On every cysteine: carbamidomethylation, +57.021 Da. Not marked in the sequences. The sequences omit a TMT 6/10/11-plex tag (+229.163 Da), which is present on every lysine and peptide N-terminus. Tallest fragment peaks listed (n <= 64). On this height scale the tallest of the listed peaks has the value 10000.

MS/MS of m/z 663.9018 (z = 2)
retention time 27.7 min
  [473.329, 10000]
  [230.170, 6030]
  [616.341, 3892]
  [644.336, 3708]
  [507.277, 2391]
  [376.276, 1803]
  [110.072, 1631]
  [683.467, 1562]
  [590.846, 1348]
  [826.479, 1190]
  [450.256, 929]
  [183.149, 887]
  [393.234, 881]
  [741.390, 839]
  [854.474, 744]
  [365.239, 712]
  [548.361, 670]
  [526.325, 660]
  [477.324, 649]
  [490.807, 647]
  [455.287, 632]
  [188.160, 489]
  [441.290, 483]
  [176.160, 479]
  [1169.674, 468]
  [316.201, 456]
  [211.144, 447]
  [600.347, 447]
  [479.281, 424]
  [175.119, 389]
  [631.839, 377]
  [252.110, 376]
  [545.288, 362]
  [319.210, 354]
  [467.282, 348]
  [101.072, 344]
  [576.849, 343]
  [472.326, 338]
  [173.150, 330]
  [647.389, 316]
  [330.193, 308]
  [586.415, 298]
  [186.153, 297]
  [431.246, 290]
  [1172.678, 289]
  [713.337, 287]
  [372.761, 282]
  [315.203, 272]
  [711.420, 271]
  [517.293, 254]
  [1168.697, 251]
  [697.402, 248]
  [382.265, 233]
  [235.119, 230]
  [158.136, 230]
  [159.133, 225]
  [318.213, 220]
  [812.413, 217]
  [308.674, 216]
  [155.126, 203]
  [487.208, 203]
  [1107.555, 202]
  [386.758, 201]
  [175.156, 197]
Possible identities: {"YGGHPIPK": "99%"}
Mods: only the fixed ones
Molecular formula: C57[13C]8H101N13[15N]2O14
Mass error: +2.2 ppm
Explained intensity: 70%
Backbone bonds with an ion: 7 of 7
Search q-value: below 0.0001
Protein: Filamin-C (Flnc, Q8VHX6)
Residues: 1231-1238
Ion assignments:
376.276	y1
473.329	y2
586.415	y3
683.467	y4
393.234	b1
450.256	b2
507.277	b3
644.336	b4
741.390	b5
854.474	b6
365.239	a1
479.281	a3
616.341	a4
826.479	a6
183.149	int(PI-CO)
211.144	int(PI)
235.119	int(HP)
252.110	int(GGH)
110.072	immonium H
230.170	intact tag

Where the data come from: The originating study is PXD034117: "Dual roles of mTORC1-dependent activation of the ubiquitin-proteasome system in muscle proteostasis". Taxonomy: Mus musculus. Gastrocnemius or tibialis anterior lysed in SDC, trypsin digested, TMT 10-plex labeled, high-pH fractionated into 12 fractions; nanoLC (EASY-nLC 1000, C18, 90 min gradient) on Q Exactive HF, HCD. The sample: material: skeletal muscle. The digestion used trypsin. The instrument used was Q Exactive HF.